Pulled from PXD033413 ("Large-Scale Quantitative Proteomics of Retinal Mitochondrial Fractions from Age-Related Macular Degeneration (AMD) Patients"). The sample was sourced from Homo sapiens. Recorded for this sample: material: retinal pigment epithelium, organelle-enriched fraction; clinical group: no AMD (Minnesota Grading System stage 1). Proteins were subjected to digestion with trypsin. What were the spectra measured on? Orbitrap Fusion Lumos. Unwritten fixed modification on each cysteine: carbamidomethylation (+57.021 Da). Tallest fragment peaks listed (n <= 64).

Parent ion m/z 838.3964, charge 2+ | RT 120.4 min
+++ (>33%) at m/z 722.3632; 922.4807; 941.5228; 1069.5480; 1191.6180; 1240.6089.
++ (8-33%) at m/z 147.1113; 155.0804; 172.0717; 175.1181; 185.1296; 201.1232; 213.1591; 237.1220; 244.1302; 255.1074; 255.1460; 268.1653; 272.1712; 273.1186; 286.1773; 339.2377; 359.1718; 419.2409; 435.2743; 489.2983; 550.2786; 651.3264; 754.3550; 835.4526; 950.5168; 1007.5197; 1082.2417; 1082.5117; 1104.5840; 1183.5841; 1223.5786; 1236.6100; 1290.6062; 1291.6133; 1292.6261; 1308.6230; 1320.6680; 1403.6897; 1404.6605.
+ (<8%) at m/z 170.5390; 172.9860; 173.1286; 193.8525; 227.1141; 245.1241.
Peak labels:
- y(1), 175.1181
- y(2), 272.1712
- y(3), 419.2409
- y(4), 550.2786
- y(5), 651.3264
- y(6), 722.3632
- y(7), 835.4526
- y(8), 922.4807
- y(9), 1069.5480
- y(10), 1183.5841
- y(11), 1240.6089
- y(12), 1403.6897
- b(2), 172.0717
- b(3), 273.1186
- y(2)-NH3, 255.1460
- y(11)-NH3, 1223.5786
- b(3)-H2O, 255.1074
- a(3), 245.1241
- SL-CO internal, 173.1286
- LA internal, 185.1296
- SL internal, 201.1232
- LAT-H2O internal, 268.1653
- LAT internal, 286.1773
Sequences that fit:
1) GNTYGNFSLATMFPR	99%
Bonds covered: 13 of 14
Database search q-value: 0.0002
Protein match: UBX domain-containing protein 4 (UBXN4, Q92575)
Position in protein: 354-368
Organism: Homo sapiens
Cleavage: one end was not made by the enzyme
Order not shown by the fragments: G1-N2